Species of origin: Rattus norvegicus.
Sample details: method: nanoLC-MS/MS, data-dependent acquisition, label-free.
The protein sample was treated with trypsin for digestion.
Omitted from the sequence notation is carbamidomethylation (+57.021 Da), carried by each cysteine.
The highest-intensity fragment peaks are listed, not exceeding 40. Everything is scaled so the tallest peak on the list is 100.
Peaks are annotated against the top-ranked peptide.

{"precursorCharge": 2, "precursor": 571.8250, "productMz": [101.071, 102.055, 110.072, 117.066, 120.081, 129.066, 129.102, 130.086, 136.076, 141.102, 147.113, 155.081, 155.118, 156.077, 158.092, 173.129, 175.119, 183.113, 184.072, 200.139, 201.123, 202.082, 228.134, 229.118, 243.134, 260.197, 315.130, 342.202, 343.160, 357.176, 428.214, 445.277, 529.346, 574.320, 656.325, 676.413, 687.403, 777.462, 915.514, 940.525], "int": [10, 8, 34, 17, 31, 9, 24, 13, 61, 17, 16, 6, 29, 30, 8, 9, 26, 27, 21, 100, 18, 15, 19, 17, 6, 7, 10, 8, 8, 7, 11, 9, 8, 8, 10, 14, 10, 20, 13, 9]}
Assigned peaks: 102.06 [immonium E], 129.10 [y1-H2O], 130.09 [y1-NH3], 147.11 [y1], 200.14 [a2], 228.13 [b2], 260.20 [y2], 315.13 [ENA internal], 342.20 [IDI internal], 343.16 [b3], 357.18 [LEN internal], 428.21 [LENA internal], 445.28 [y4], 574.32 [y5], 687.40 [y6], 915.51 [y8]
Ranked matches:
1. NIDILENAIK 99%
Mass error: +1.0 ppm
Intensity explained: 37%
Bonds covered: 7 of 9
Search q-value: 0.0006
Protein: Similar to Vanin-3 (Predicted) (Vnn3, A6JUN4)
Residues: 57-66
Neutral mass: 1141.635 Da
Order not fixed by the main ion series: N1-I2, N7-A8